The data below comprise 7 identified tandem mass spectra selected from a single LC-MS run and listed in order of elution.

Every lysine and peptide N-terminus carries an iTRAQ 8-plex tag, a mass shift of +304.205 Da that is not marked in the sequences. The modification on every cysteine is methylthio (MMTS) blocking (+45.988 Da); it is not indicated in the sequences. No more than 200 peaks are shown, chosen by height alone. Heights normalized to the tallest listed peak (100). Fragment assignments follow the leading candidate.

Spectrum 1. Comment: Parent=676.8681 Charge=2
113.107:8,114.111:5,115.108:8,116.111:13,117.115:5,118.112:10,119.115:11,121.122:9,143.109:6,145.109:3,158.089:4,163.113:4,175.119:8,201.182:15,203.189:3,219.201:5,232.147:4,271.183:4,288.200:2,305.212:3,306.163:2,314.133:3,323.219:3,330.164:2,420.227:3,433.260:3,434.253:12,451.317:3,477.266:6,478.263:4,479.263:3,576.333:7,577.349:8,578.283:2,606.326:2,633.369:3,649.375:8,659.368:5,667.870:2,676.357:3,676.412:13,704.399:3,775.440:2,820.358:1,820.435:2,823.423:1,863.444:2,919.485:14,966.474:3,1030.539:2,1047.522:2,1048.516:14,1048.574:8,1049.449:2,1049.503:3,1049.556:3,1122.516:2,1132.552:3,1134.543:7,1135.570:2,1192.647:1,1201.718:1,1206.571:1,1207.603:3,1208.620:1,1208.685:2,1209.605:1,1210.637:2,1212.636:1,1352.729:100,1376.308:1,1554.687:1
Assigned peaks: 175.119: y1 +R, 288.200: y2 +L, 704.399: y6, 775.440: y7 +A, 919.485: y9 +GS, 434.253: b1 +E, 966.474: b7, 1047.522: b8-H2O, 667.870: prec-H2O(2+), 1352.729: prec, 305.212: whole tag, 113.107: reporter, 114.111: reporter, 115.108: reporter, 116.111: reporter, 117.115: reporter, 118.112: reporter, 119.115: reporter, 121.122: reporter
Assignment: EGSASTEVLR [0.90]
Modifications: only the fixed ones; Monoisotopic mass: 1351.7250 Da; Explained intensity: 53%; Protein match: U5 small nuclear ribonucleoprotein 200 kDa helicase (SNRNP200, O75643); Species: Homo sapiens; Order not fixed by the main ion series: G2-S3, S5-E7

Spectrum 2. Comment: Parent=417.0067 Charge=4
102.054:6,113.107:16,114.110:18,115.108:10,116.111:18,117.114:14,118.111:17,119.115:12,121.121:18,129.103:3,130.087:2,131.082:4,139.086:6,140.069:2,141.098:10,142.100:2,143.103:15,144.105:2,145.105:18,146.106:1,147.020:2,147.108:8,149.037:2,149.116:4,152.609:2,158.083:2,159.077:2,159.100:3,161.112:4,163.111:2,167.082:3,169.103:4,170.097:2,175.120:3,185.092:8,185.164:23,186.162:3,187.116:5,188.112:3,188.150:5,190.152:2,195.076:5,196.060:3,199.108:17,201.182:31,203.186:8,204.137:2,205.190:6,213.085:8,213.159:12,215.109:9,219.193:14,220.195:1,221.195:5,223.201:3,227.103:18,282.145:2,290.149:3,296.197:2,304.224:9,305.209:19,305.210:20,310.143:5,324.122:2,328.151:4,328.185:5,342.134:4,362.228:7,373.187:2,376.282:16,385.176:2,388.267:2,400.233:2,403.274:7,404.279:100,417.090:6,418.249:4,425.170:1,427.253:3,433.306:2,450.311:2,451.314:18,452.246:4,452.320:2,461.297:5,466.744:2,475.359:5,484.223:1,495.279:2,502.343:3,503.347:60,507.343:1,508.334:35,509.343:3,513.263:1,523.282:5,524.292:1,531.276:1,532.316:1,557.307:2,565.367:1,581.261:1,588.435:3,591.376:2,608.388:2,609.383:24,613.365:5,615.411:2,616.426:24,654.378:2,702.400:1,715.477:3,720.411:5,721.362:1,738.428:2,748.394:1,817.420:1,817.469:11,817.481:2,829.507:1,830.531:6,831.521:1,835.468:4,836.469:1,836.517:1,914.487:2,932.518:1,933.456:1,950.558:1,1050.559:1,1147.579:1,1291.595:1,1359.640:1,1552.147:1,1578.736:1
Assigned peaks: 451.314: y1 +K, 508.334: y2 +G, 609.383: y3 +T, 738.428: y4 +E, 835.468: y5 +P, 404.279: b1 +V, 503.347: b2 +V, 616.426: b3 +I, 830.531: b5 +VD, 433.306: y1-H2O, 591.376: y3-H2O, 296.197: y3-H2O(2+), 720.411: y4-H2O, 817.469: y5-H2O, 466.744: y6-H2O(2+), 376.282: a1, 475.359: a2, 588.435: a3, 131.082: int(TG-CO), 159.077: int(TG), 185.092: int(DP-CO), 185.164: int(VI-CO), 199.108: int(PE-CO), 213.085: int(DP), 213.159: int(VI), 227.103: int(PE), 328.151: int(PET), 328.185: int(IVD), 427.253: int(VIVD), 102.054: Imm-E, 305.210: whole tag, 113.107: reporter, 114.110: reporter, 115.108: reporter, 116.111: reporter, 117.114: reporter, 118.111: reporter, 119.115: reporter, 121.121: reporter, 452.320: y1 iso1, 836.469: y5 iso1
Assignment: VVIVDPETGK [0.99]
Modifications: only the fixed ones; Monoisotopic mass: 1663.9970 Da; Explained intensity: 63%; Protein match: Plectin (PLEC, Q15149); Species: Homo sapiens; Order not fixed by the main ion series: V4-D5

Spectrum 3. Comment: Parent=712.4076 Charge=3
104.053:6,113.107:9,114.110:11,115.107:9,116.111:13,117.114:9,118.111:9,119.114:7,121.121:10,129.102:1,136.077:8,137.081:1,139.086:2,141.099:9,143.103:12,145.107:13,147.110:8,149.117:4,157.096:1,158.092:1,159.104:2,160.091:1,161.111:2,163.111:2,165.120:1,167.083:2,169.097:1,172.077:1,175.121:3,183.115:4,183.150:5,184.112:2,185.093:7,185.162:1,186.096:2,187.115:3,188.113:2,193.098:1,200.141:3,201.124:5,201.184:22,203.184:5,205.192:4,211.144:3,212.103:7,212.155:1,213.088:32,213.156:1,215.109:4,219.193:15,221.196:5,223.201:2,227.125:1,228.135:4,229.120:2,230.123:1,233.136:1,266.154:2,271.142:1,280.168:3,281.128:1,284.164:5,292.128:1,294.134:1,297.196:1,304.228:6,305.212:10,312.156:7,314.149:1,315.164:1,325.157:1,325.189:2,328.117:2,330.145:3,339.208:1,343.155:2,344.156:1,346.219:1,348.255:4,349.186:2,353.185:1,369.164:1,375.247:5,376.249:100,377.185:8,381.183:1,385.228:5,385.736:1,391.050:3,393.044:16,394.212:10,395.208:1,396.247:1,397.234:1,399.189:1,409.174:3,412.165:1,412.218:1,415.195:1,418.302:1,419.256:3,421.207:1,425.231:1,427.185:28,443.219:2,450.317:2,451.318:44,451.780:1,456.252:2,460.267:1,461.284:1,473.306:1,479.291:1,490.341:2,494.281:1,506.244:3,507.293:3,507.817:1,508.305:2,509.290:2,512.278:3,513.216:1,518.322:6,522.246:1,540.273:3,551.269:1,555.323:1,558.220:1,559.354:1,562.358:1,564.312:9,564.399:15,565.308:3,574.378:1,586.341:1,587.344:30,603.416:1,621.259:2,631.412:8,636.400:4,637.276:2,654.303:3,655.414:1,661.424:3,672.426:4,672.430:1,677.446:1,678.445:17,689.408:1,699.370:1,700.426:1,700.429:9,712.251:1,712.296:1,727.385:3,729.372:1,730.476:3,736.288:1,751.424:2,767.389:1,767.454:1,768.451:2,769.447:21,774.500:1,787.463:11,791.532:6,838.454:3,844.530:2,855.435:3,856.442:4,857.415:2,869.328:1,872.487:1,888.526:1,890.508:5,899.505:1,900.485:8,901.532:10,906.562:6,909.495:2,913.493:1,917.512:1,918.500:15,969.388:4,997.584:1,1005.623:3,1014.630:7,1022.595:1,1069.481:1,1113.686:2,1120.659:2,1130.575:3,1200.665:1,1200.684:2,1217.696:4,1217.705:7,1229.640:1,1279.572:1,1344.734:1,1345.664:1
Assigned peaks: 451.318: y1 +K, 564.399: y2 +L, 678.445: y3 +N, 791.532: y4 +L, 906.562: y5 +D, 1005.623: y6 +V, 1120.659: y7 +D, 1217.705: y8 +P, 376.249: b1 +A, 473.306: b2 +P, 587.344: b3 +N, 700.429: b4 +I, 787.463: b5 +S, 918.500: b6 +M, 1130.575: b8 +PD, 1229.640: b9 +V, 661.424: y3-NH3, 774.500: y4-NH3, 1200.684: y8-NH3, 769.447: b5-H2O, 900.485: b6-H2O, 348.255: a1, 559.354: a3, 672.430: a4, 890.508: a6, 185.093: int(PD-CO), 200.141: int(NI-CO), 201.124: int(IS), 212.103: int(PN), 213.088: int(PD), 228.135: int(NI), 229.120: int(DL), 312.156: int(PDV), 315.164: int(NIS), 325.189: int(PNI), 412.218: int(PNIS), 104.053: Imm-M, 305.212: whole tag, 113.107: reporter, 114.110: reporter, 115.107: reporter, 116.111: reporter, 117.114: reporter, 118.111: reporter, 119.114: reporter, 121.121: reporter, 186.096: int(PD-CO) iso1
Assignment: APNISMPDVDLNLK [0.99]
Modifications: only the fixed ones; Monoisotopic mass: 2134.1917 Da; Explained intensity: 52%; Protein match: Neuroblast differentiation-associated protein AHNAK (AHNAK, Q09666); Species: Homo sapiens; Order not fixed by the main ion series: none

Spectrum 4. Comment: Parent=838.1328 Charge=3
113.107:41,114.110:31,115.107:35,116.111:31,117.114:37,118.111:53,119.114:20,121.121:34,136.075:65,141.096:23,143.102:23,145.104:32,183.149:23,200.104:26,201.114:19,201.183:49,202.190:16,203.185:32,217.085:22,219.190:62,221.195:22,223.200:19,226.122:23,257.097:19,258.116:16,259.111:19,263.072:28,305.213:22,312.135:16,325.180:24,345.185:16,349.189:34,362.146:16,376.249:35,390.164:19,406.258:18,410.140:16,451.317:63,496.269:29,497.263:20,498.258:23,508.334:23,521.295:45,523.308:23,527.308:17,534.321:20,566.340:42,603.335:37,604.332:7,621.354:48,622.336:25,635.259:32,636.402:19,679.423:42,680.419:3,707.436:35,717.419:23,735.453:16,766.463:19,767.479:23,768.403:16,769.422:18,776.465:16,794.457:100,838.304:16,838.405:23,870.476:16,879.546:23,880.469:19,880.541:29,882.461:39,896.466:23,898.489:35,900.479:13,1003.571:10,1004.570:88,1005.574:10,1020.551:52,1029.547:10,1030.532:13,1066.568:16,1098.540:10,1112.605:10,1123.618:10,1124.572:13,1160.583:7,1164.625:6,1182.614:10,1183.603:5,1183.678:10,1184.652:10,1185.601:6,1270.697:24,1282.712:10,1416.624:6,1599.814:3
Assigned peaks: 451.317: y1 +K, 508.334: y2 +G, 1003.571: y7, 376.249: b1 +A, 523.308: b2 +F, 636.402: b3 +L, 707.436: b4 +A, 794.457: b5 +S, 1020.551: b7 +PE, 1183.603: b8 +Y, 1282.712: b9 +V, 776.465: b5-H2O, 390.164: int(PEY), 136.075: Imm-Y, 305.213: whole tag, 113.107: reporter, 114.110: reporter, 115.107: reporter, 116.111: reporter, 117.114: reporter, 118.111: reporter, 119.114: reporter, 121.121: reporter
Assignment: AFLASPEYVNLPINGNGK [0.90]
Modifications: only the fixed ones; Monoisotopic mass: 2511.3947 Da; Explained intensity: 33%; Protein match: Glutathione S-transferase P (GSTP1, P09211); Species: Homo sapiens; Order not fixed by the main ion series: P6-E7, N10-L11, P12-N16

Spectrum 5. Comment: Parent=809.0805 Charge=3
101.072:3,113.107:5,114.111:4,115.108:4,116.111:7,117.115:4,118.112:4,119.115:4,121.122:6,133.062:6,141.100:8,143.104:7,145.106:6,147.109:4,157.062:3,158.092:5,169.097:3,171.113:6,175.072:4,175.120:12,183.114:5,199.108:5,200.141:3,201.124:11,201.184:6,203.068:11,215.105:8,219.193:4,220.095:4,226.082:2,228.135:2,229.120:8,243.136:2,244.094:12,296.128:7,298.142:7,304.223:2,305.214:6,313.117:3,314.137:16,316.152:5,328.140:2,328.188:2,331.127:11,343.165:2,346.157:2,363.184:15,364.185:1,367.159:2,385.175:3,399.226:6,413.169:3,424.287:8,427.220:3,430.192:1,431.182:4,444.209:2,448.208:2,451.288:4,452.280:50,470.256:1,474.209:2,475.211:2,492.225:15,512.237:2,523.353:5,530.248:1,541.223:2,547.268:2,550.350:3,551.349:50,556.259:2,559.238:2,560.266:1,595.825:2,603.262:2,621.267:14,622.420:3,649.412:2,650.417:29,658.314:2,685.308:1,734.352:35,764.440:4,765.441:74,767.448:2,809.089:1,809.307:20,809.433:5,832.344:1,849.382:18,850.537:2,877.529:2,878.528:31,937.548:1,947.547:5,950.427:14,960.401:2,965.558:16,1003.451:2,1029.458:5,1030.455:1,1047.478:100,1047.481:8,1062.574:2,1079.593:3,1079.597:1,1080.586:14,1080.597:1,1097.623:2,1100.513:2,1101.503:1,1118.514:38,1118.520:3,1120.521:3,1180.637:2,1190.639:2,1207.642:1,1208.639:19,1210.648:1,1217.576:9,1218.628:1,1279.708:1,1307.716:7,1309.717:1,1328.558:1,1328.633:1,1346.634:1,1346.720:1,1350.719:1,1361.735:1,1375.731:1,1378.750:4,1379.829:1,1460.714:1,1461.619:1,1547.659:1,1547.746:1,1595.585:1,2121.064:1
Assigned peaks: 175.120: y1 +R, 363.184: y3 +GM, 492.225: y4 +E, 621.267: y5 +E, 734.352: y6 +I, 849.382: y7 +D, 950.427: y8 +T, 1047.478: y9 +P, 1118.514: y10 +A, 1217.576: y11 +V, 452.280: b1 +F, 551.349: b2 +V, 650.417: b3 +V, 765.441: b4 +D, 878.528: b5 +L, 965.558: b6 +S, 1080.586: b7 +D, 1208.639: b8 +Q, 1307.716: b9 +V, 1378.750: b10 +A, 158.092: y1-NH3, 346.157: y3-NH3, 474.209: y4-H2O, 603.262: y5-H2O, 832.344: y7-NH3, 1029.458: y9-H2O, 1100.513: y10-H2O, 1101.503: y10-NH3, 1328.633: y12-NH3, 947.547: b6-H2O, 1062.574: b7-H2O, 1190.639: b8-H2O, 1361.735: b10-NH3, 424.287: a1, 523.353: a2, 622.420: a3, 850.537: a5, 169.097: int(AP), 171.113: int(VA), 175.072: int(SD-CO), 183.114: int(LS-H2O), 199.108: int(PT), 200.141: int(QV-CO), 201.124: int(LS), 203.068: int(SD), 228.135: int(QV), 229.120: int(DL), 243.136: int(IE), 244.094: int(DQ), 298.142: int(DLS-H2O), 313.117: int(SDQ-H2O), 314.137: int(PTD), 316.152: int(DLS), 328.188: int(VDL), 331.127: int(SDQ), 385.175: int(APTD), 427.220: int(PTDI), 430.192: int(SDQV), 444.209: int(LSDQ), 556.259: int(PTDIE), 685.308: int(PTDIEE), 101.072: Imm-Q, 305.214: whole tag, 113.107: reporter, 114.111: reporter, 115.108: reporter, 116.111: reporter, 117.115: reporter, 118.112: reporter, 119.115: reporter, 121.122: reporter, 364.185: y3 iso1, 1030.455: y9-H2O iso1
Assignment: FVVDLSDQVAPTDIEEGMR [0.99]
Modifications: only the fixed ones; Monoisotopic mass: 2424.2149 Da; Explained intensity: 81%; Protein match: 26S proteasome regulatory subunit 7 (PSMC2, P35998); Species: Homo sapiens; Order not fixed by the main ion series: G17-M18

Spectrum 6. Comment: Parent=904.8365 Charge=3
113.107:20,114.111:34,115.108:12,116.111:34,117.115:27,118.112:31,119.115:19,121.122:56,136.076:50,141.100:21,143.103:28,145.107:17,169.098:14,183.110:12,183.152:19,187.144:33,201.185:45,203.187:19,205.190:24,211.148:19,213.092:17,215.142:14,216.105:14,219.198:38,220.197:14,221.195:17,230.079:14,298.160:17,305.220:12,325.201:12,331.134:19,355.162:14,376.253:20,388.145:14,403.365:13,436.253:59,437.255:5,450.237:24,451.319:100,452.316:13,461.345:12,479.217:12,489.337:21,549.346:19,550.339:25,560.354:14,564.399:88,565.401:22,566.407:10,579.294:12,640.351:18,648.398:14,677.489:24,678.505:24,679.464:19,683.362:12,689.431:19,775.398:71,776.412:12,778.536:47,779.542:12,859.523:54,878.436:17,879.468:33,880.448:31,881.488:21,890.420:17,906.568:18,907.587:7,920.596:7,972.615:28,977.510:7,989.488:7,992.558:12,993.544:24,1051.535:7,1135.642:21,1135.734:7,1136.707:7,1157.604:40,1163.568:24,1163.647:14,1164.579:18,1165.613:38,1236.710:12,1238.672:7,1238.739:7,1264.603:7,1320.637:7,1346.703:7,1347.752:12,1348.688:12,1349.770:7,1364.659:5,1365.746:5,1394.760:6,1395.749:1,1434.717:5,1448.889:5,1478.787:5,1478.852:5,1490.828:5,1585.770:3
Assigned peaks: 451.319: y1 +K, 564.399: y2 +L, 677.489: y3 +I, 778.536: y4 +T, 1135.642: y8, 1236.710: y9 +T, 1349.770: y10 +I, 436.253: b1 +M, 549.346: b2 +L, 648.398: b3 +V, 388.145: int(TNDG), 113.107: reporter, 114.111: reporter, 115.108: reporter, 116.111: reporter, 117.115: reporter, 118.112: reporter, 119.115: reporter, 121.122: reporter, 437.255: b1 iso1, 565.401: y2 iso1, 566.407: y2 iso2, 779.542: y4 iso1
Assignment: MLVDDIGDVTITNDGATILK [0.99]
Modifications: only the fixed ones; Monoisotopic mass: 2711.4877 Da; Explained intensity: 33%; Protein match: T-complex protein 1 subunit alpha (TCP1, P17987); Species: Homo sapiens; Order not fixed by the main ion series: D4-T10, N13-A16

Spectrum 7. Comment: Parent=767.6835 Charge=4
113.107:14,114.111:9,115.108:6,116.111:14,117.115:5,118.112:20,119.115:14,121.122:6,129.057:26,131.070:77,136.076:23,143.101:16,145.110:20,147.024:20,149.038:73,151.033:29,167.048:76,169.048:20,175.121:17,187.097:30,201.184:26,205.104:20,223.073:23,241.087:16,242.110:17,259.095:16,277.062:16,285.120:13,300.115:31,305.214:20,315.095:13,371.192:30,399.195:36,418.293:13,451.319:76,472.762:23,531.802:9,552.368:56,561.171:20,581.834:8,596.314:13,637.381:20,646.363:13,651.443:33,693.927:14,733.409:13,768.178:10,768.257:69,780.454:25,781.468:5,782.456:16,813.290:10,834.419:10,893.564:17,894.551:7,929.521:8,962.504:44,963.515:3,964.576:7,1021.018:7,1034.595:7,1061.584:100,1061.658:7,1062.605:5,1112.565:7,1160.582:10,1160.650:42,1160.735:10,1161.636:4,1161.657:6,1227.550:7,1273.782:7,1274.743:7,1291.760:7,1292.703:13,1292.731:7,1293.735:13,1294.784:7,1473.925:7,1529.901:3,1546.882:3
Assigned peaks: 451.319: y1 +K, 552.368: y2 +T, 651.443: y3 +V, 893.564: y5 +LE, 1291.760: y9, 646.363: y9(2+), 418.293: b1 +L, 733.409: b4 +NSN, 962.504: b6 +TQ, 1061.584: b7 +V, 1160.650: b8 +V, 637.381: y9-H2O(2+), 300.115: int(PSD), 113.107: reporter, 114.111: reporter, 115.108: reporter, 116.111: reporter, 117.115: reporter, 118.112: reporter, 119.115: reporter, 121.122: reporter, 963.515: b6 iso1, 1161.657: b8 iso1
Assignment: LNSNTQVVLLSATMPSDVLEVTK [0.90]
Modifications: only the fixed ones; Monoisotopic mass: 3066.7096 Da; Explained intensity: 35%; Protein match: Eukaryotic initiation factor 4A-I (EIF4A1, P60842); Species: Homo sapiens; Order not fixed by the main ion series: N2-N4, T5-Q6, L9-M14, P15-V18, L19-E20

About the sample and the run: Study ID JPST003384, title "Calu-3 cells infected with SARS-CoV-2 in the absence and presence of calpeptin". The specimen is from Homo sapiens. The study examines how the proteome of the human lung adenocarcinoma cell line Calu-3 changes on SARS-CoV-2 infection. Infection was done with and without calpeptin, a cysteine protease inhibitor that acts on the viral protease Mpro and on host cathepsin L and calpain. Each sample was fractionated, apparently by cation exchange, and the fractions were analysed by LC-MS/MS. The sample: strain: Calu-3; material: cells. The proteins underwent trypsin digestion. Instrument: TripleTOF 5600.